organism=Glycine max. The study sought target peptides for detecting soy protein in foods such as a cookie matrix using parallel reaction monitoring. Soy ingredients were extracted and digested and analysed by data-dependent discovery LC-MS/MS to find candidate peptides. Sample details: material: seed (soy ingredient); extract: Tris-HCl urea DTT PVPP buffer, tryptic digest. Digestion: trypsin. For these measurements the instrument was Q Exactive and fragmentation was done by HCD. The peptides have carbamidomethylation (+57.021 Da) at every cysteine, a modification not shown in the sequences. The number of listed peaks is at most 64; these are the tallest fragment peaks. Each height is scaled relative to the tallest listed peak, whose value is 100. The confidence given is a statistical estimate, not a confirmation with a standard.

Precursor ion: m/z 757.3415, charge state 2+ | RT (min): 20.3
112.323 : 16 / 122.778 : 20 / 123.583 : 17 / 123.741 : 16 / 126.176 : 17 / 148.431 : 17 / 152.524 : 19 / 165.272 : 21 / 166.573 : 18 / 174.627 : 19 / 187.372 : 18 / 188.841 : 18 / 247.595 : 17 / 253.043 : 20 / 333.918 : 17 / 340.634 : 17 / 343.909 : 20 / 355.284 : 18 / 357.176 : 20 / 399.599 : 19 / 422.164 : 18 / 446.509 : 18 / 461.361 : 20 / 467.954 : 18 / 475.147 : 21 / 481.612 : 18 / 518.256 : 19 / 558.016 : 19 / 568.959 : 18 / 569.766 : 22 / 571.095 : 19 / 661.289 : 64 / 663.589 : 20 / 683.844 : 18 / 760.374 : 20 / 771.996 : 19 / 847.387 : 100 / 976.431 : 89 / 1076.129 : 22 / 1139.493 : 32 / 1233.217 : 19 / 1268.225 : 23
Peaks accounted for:
661.289  y6
847.387  y8 +SV
976.431  y9 +E
1139.493  y10 +Y
357.176  b4-H2O
Best candidate: TATTYESVEGGENR (probable)
Modifications: none; Molecular formula: C61H96N18O27; Explained intensity: 31%; Bonds covered: 4 of 13; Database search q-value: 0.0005; Protein: Seed maturation protein PM41 (PM41, Q9SWB2); Species: Glycine max; Order not fixed by the main ion series: T1-T4, S7-V8, E9-R14